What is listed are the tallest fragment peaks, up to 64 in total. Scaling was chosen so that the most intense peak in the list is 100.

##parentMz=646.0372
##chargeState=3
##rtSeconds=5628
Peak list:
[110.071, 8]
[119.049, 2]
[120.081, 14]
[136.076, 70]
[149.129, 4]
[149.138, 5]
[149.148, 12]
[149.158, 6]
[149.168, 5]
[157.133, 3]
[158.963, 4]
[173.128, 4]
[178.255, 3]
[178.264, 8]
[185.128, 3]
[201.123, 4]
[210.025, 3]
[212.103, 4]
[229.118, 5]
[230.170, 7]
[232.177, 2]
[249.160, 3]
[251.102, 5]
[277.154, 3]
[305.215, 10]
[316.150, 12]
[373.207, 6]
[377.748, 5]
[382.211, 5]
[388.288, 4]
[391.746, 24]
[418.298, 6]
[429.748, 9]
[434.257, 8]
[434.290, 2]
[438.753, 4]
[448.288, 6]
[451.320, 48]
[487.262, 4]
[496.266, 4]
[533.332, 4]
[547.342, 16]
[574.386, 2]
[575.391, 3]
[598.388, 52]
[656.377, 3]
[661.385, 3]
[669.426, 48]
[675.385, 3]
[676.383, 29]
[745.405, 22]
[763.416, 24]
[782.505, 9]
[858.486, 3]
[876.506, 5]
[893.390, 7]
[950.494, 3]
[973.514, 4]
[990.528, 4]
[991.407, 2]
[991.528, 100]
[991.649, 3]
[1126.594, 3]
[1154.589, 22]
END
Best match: (tmtpro)-ELESLDYLAFK(tmtpro) (confidence 0.99)
Chemical formula: C78[13C]14H144N14[15N]4O26
Theoretical neutral mass: 1935.0850 Da
Error: +2.4 ppm
Share of listed intensity explained: 73%
Cleavages seen: 10 of 10
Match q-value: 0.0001
Neutral mass: 1935.090 Da
Order not fixed by the main ion series: none
Peak identities:
991.528  b6
136.076  imm Y
598.388  y2
669.426  y3
451.320  y1
676.383  b3
763.416  b4
1154.589  b7
745.405  b4-H2O
547.342  b2
120.081  imm F
316.150  int SLD
305.215  whole tag
782.505  y4
434.257  b1
876.506  b5
229.118  int LD
201.123  int SL
973.514  b6-H2O
173.128  int SL-CO
157.133  int LA-CO
185.128  int LA
858.486  b5-H2O
249.160  int YL-CO
1126.594  a7
277.154  int YL
434.290  y1-NH3

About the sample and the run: Organism(s): Mus musculus. Sample details: material: heart. Enzyme: trypsin. Mass spectrometer: Orbitrap Fusion Lumos. Fragmentation method: HCD.